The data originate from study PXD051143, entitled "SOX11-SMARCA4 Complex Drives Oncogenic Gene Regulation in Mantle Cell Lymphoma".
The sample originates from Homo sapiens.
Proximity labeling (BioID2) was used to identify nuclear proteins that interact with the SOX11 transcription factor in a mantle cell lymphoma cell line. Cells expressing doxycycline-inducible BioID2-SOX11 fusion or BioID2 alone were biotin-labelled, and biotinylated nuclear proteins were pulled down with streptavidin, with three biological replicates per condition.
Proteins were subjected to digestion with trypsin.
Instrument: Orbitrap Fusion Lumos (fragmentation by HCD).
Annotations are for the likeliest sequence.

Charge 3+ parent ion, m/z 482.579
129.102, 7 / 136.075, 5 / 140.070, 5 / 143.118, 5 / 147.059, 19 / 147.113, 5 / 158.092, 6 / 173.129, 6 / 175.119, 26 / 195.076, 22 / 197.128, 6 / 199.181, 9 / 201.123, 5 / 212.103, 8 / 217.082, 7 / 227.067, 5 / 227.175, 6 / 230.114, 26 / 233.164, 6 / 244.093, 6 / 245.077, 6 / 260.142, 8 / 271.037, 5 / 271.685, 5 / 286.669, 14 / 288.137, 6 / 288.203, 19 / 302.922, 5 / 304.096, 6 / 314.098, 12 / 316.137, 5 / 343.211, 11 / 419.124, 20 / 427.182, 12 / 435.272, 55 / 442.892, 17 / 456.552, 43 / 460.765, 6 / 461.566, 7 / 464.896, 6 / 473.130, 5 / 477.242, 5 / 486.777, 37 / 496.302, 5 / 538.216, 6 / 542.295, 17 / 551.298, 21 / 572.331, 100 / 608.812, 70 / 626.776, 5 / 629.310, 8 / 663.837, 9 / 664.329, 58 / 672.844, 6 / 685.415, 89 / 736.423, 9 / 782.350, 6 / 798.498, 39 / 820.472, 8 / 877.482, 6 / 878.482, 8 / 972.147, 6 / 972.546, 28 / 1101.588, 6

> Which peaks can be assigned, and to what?
572.331 y4, 685.415 y5, 608.812 y9++, 664.329 y10-NH3++, 435.272 y3, 798.498 y6, 486.777 y7++, 972.546 y7, 175.119 y1, 230.114 b2, 551.298 y8++, 419.124 internal DEC[Propionamide], 288.203 y2, 542.295 y8-H2O++, 286.669 y4++, 343.211 y5++, 663.837 y10-H2O++, 199.181 internal IL-CO, 212.103 b2-H2O, 260.142 internal C[Propionamide]I-CO, 217.082 internal DE-CO, 672.844 y10++, 245.077 internal DE, 244.093 internal QD, 158.092 y1-NH3, 304.096 internal EC[Propionamide], 1101.588 y8, 288.137 internal C[Propionamide]I, 227.175 internal IL, 227.067 internal DE-H2O

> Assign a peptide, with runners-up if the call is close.
TQDEC[Propionamide]ILHFLR [0.90]

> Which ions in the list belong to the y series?
y1, y2, y3, y4, y5, y6, y7, y8, y9 and y10.